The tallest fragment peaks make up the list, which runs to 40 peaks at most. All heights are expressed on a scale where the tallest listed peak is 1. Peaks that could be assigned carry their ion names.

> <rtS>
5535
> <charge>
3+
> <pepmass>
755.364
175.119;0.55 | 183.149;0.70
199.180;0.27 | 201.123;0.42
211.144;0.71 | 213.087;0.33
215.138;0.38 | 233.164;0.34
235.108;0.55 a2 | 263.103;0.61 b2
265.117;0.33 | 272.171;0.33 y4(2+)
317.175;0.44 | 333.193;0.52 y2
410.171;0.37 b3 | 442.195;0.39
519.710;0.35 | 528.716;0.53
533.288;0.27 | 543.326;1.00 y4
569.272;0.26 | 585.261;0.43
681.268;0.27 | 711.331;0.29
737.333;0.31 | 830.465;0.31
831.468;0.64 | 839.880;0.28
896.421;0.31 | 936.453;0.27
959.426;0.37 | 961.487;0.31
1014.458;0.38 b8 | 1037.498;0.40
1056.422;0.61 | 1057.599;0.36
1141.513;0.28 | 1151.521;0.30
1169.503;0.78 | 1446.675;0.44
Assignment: FDFFDKVDVNGDNAHPLWK
Estimated confidence: probable
Elemental formula: C106H146N26O30 | Bonds covered: 5 of 18 | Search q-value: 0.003 | Measured neutral mass: 2263.070 Da | Residues whose order the peaks leave open: F1-D2, F4-D8, V9-H15, P16-L17, W18-K19

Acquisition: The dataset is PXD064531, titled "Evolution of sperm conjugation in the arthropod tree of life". Sample conditions: organism: Cuerna striata; material: spermatostyles (pooled from several males); extract: SDS-PAGE gel slice, in-gel tryptic digest; fraction: gel slice 4. The protein sample was treated with trypsin for digestion. The peptides were measured on Orbitrap Fusion Lumos.